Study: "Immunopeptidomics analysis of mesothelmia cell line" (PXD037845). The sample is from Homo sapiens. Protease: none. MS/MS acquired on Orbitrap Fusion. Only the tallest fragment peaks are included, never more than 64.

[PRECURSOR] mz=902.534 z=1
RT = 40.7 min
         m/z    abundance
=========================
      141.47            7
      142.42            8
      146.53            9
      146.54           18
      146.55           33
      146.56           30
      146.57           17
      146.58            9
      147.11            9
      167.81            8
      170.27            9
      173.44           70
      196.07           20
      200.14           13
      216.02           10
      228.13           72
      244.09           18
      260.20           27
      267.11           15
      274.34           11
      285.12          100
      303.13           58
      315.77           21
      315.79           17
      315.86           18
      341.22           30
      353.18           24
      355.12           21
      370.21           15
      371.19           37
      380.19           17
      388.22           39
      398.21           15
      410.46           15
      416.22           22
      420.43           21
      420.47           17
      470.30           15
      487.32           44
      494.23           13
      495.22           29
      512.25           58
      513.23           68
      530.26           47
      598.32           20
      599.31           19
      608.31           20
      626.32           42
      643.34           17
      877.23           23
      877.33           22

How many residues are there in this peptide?
It has 9 residues.

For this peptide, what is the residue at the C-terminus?
Lysine [K].

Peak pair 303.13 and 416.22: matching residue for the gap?
Peak-to-peak difference 113.09; matches leucine or isoleucine (L/I), residue mass 113.08.

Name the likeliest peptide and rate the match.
{"GSSAINILK": "confident"}

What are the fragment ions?
y1 +K: 147.11
y2 +L: 260.20
y4 +NI: 487.32
b4: 303.13
b5 +I: 416.22
b6 +N: 530.26
b7 +I: 643.34
y4-17: 470.30
b4-18: 285.12
b5-18: 398.21
b6-18: 512.25
b6-17: 513.23
b7-17: 626.32
a5: 388.22
int(INI): 341.22

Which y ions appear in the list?
y1, y2 and y4.

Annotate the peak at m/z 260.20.
The peak at m/z 260.20 is y2: the last 2 residues (LK), charge 1+.

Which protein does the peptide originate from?
Ankyrin repeat domain-containing protein 11 (ANKRD11, Q6UB99), residues 1449 to 1457.